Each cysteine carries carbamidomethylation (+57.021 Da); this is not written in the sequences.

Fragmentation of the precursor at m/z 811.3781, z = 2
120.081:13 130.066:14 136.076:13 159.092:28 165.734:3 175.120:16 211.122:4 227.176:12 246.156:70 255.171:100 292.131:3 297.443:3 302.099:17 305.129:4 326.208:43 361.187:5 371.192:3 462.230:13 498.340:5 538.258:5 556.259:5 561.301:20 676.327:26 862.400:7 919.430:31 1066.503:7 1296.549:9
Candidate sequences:
* [+27.9949]-ILADDFGWDVTDAR, probability 85%
Chemical formula: C72H104N18O25
Monoisotopic mass: 1620.7420 Da
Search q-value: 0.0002
Source protein: Elongation factor 2 (SMACR_00852, A0A8S9A7J5)
Residues: 619-632
Observed mass: 1620.742 Da
Assigned peaks: b2 255.171 | y2 246.156 | b3 326.208 | y8 919.430 | imm W 159.092 | y6 676.327 | y5 561.301 | int(ADD) 302.099 | y1 175.120 | y4 462.230 | imm F 120.081 | a2 227.176 | y11 1296.549 | y9 1066.503 | y7 862.400 | b5-H2O 538.258 | y3 361.187 | b5 556.259

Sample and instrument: This sample is of Sordaria macrospora origin. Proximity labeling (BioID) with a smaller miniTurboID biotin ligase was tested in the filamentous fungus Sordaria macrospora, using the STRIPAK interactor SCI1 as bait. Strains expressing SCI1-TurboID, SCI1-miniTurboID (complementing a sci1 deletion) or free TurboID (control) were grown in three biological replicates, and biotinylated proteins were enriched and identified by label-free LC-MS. Recorded for this sample: material: mycelium, biotin affinity-enriched proteins; medium: Biomalt maize medium. Digestion was done with trypsin. Tandem mass spectra were obtained on Q Exactive HF. The peak lists were processed by MaxQuant, which moves fragments of known charge to their 1+ m/z.